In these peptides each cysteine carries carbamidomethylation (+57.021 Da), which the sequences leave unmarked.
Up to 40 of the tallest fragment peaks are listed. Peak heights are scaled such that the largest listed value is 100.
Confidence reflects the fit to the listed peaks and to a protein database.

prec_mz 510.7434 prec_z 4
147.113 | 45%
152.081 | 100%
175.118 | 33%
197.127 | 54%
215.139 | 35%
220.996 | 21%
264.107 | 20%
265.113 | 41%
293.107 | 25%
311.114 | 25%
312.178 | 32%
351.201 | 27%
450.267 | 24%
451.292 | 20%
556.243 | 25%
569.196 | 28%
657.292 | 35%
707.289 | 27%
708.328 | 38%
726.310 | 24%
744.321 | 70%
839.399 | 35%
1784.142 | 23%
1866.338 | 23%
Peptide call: ELSQAHFQANGLSTDEHR, highly likely, 90%
Calculated mass: 2038.9457 Da
Explained intensity: 35%
Cleavages seen: 5 of 17
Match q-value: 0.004
Stretches of unproven order: E1-L12, D15-E16
Annotation: y(6)+ 744.32, a(2)+ 215.14, y(7)-H2O+ 839.40, y(5)+ 657.29, y(1)+ 175.12, y(2)+ 312.18, y(4)+ 556.24, y(6)-H2O+ 726.31

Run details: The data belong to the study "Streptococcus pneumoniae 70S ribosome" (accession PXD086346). The sample material stems from Streptococcus pneumoniae TIGR4. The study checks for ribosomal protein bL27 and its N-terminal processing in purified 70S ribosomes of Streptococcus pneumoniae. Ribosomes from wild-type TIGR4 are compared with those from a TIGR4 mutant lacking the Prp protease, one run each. Sample conditions: strain: TIGR4; material: purified 70S ribosome; extract: in-gel trypsin digest, three gel slices. Proteolysis: trypsin. MS/MS acquired on Q Exactive HF.